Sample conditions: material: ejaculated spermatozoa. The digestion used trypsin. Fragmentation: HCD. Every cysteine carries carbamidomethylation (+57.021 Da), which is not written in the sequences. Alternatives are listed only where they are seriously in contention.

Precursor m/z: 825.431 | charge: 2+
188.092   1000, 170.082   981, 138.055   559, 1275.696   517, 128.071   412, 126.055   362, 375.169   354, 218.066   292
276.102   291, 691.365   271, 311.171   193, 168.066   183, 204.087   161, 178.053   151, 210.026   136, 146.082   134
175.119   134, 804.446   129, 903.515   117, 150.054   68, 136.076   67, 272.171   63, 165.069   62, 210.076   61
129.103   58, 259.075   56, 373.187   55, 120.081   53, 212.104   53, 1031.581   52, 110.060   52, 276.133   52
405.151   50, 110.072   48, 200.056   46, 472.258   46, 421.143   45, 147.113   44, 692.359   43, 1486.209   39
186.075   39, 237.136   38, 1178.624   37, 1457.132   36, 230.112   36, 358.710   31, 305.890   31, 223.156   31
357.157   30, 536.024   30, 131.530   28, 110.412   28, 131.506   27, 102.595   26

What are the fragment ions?
- imm. H, 110.072
- imm. F, 120.081
- y1, 175.119
- b2-CH4SO, 212.104
- b2-NH3, 259.075
- y2, 272.171
- b2, 276.102
- b3-CH4SO, 311.171
- b3-H2O, 357.157
- int PFQ, 373.187
- b3, 375.169
- int QVPF, 472.258
- y6, 691.365
- y7, 804.446
- y8, 903.515
- y9, 1031.581
- y11, 1275.696

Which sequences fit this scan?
{"M[+15.9949]QVPFQVLPGQHPR": 0.99}

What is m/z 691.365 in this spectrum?
The peak at m/z 691.365 is the ion y6, which here means the last 6 residues (PGQHPR), charge 1+.